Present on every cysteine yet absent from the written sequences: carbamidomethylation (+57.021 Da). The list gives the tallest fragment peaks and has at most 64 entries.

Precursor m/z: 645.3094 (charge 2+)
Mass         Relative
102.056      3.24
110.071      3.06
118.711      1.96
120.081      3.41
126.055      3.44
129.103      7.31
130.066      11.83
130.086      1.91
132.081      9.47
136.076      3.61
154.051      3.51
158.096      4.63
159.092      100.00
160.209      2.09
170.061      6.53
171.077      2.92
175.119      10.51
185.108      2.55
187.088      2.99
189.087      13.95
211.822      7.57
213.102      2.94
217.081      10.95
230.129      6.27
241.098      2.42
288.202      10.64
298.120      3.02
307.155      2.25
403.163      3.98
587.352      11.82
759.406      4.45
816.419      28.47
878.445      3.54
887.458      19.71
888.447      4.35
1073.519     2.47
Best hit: SEWAGGDAVELR
Probability: 0.99
Monoisotopic mass: 1288.6048 Da
Cleavages seen: 7 of 11
Measured neutral mass: 1288.604 Da
Interpreted peaks: 102.06 imm. E, 159.09 imm. W, 175.12 y1, 189.09 a2, 217.08 b2, 288.20 y2, 403.16 b3, 587.35 y5, 759.41 y7, 816.42 y8, 887.46 y9

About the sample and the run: Sampled organism(s): Cupriavidus necator H16. Promoter pull-down assays with crude protein extracts of a Ralstonia eutropha (Cupriavidus necator) H16-derived PHA copolymer-producing strain were used to find putative transcriptional regulators of the phasin gene phaP1 and the depolymerase genes phaZ3 and phaZ5. Extracts came from the growth phase (24 h, basal PHA) and the PHA-accumulation phase (72 h) on canola oil. Recorded for this sample: strain: Re2058/pCB113 (derived from H16); material: promoter pull-down eluate from crude protein extract; medium: mineral salts medium with canola oil and urea; treatment: promoter DNA pull-down. Proteins were digested with trypsin. The mass spectrometer was Q Exactive HF. Charge deconvolution was applied to those fragments whose charge was readable.